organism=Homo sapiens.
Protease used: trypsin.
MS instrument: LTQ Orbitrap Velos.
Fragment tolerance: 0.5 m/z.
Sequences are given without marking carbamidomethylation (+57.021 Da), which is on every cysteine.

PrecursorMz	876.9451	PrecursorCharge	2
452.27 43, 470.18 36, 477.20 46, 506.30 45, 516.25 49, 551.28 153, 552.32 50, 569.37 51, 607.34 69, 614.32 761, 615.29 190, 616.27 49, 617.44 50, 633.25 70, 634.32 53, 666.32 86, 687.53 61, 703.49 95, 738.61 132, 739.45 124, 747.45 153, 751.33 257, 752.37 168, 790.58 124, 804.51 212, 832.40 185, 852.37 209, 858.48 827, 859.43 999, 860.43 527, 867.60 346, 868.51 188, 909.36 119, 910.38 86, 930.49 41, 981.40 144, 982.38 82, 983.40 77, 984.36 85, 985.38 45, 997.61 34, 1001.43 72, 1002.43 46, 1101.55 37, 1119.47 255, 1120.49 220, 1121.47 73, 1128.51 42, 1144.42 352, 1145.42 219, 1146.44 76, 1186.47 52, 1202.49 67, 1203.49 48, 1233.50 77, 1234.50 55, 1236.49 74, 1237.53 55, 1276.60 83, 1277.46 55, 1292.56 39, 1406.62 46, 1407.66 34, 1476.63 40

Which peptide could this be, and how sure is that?
#1 YLAEK(+4.03)YEWDVAEAR(+6.02), 0.99

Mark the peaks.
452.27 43 [y4], 470.18 36 [none], 477.20 46 [b4], 506.30 45 [none], 516.25 49 [none], 551.28 153 [y5], 552.32 50 [y5 isotope], 569.37 51 [none], 607.34 69 [none], 614.32 761 [none], 615.29 190 [none], 616.27 49 [none], 617.44 50 [none], 633.25 70 [none], 634.32 53 [none], 666.32 86 [y6], 687.53 61 [none], 703.49 95 [y11++], 738.61 132 [none], 739.45 124 [none], 747.45 153 [none], 751.33 257 [b12++], 752.37 168 [none], 790.58 124 [none], 804.51 212 [none], 832.40 185 [none], 852.37 209 [y7], 858.48 827 [none], 859.43 999 [none], 860.43 527 [none], 867.60 346 [precursor-H2O++], 868.51 188 [none], 909.36 119 [none], 910.38 86 [none], 930.49 41 [none], 981.40 144 [y8], 982.38 82 [y8 isotope], 983.40 77 [none], 984.36 85 [none], 985.38 45 [none], 997.61 34 [none], 1001.43 72 [none], 1002.43 46 [none], 1101.55 37 [none], 1119.47 255 [none], 1120.49 220 [none], 1121.47 73 [none], 1128.51 42 [none], 1144.42 352 [y9], 1145.42 219 [y9 isotope], 1146.44 76 [none], 1186.47 52 [none], 1202.49 67 [b9], 1203.49 48 [b9 isotope], 1233.50 77 [none], 1234.50 55 [none], 1236.49 74 [none], 1237.53 55 [none], 1276.60 83 [y10], 1277.46 55 [y10 isotope], 1292.56 39 [none], 1406.62 46 [none], 1407.66 34 [none], 1476.63 40 [y12]

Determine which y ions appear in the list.
y4, y5, y6, y7, y8, y9, y10, y11 and y12.

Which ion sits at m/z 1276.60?
That's y10 at m/z 1276.60, in other words the last 10 residues (KYEWDVAEAR), charge 1+.